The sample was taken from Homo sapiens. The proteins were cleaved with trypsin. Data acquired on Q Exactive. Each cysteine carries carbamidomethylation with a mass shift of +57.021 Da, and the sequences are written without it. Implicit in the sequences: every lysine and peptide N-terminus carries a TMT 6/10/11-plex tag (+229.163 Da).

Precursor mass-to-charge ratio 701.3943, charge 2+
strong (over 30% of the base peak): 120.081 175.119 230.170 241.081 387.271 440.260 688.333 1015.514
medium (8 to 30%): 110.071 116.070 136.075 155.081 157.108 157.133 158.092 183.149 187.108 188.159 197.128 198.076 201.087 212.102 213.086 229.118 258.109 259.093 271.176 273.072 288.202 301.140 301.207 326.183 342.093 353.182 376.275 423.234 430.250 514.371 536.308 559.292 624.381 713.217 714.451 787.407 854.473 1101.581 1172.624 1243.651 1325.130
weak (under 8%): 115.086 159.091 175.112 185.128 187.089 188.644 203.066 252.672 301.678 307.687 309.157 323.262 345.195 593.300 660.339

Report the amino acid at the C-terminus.
R, that is, arginine.

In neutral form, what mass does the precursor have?
Neutral mass: 1400.774 Da; formula: (m/z − 1.00728) × 2.

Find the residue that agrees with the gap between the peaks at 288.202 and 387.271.
The two peaks differ by 99.069; this matches valine (V), residue mass 99.068.

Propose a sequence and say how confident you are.
AEEEVLDVLR
Match confidence: 0.99
Other contenders: none found

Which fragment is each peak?
m/z 175.119: y1+
m/z 288.202: y2+
m/z 387.271: y3+
m/z 714.451: y6+
m/z 1101.581: y9+
m/z 301.207: b1+
m/z 430.250: b2+
m/z 559.292: b3+
m/z 688.333: b4+
m/z 787.407: b5+
m/z 1015.514: b7+
m/z 157.108: y1-H2O+
m/z 158.092: y1-NH3+
m/z 271.176: y2-NH3+
m/z 660.339: a4+
m/z 230.170: whole tag

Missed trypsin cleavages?
No.